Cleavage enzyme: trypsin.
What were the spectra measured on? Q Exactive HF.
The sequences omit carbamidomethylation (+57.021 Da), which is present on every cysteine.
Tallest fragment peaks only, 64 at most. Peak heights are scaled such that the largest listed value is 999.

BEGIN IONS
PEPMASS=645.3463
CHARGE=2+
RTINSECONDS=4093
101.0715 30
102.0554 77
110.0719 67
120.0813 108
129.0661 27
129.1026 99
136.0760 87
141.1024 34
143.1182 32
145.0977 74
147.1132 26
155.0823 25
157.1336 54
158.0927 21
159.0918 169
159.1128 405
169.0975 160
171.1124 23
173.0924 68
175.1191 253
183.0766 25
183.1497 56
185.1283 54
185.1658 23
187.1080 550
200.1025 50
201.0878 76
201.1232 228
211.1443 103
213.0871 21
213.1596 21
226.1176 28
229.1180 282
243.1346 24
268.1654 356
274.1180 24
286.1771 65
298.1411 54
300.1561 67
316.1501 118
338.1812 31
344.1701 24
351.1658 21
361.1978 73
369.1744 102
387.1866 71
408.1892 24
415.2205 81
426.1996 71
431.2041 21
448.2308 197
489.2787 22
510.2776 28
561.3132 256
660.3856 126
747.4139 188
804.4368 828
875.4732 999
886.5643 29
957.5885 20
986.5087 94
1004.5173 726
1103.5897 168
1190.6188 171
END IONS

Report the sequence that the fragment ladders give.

Precursor neutral mass is 1288.678 Da (m/z 645.3463, charge state 2+).

The y ions, taken from the C-terminus, build up from water plus a proton (19.018):
y1 175.1191: +156.1013 = R
y2 361.1978: +186.0787 = W
y3 448.2308: +87.0330 = S
y4 561.3132: +113.0824 = L/I
y5 660.3856: +99.0724 = V
y6 747.4139: +87.0283 = S
y7 804.4368: +57.0229 = G
y8 875.4732: +71.0364 = A
y9 1004.5173: +129.0441 = E
y10 1103.5897: +99.0724 = V
y11 1190.6188: +87.0291 = S
Remainder from the last y ion to MH+: 99.07 = V

b ladder, read from the N-terminal end, beginning with a proton (1.007):
b2 187.1080: +186.1007 = possibly S + V
b3 286.1771: +99.0691 = V
b4 415.2205: +129.0434 = E

The peptide that matches is VSVEAGSVLSWR, with a calculated mass of 1288.678 Da. Caveat: nothing in these steps tells L from I.

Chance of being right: 0.99
Fragment annotation: 875.4732: y_8, 804.4368: y_7, 1004.5173: y_9, 187.1080: b_2, 159.1128: a_2, 268.1654: b_3-H2O, 229.1180: int(VE), 561.3132: y_4, 175.1191: y_1, 201.1232: int(LS), 448.2308: y_3, 747.4139: y_6, 1190.6188: y_11, 159.0918: imm W, 1103.5897: y_10, 169.0975: b_2-H2O, 660.3856: y_5, 316.1501: int(SVE), 986.5087: y_9-H2O, 415.2205: b_4, 102.0554: imm E, 201.0878: int(EA), 361.1978: y_2, 387.1866: int(SVEA), 173.0924: int(EA-CO), 300.1561: int(VEA), 286.1771: b_3, 298.1411: int(SVE-H2O), 101.0715: int(AG-CO), 129.0661: int(AG), 183.0766: int(EA-H2O), 274.1180: int(SW), 344.1701: y_2-NH3, 185.1658: int(VL-CO), 431.2041: y_3-NH3, 213.1596: int(VL), 158.0927: y_1-NH3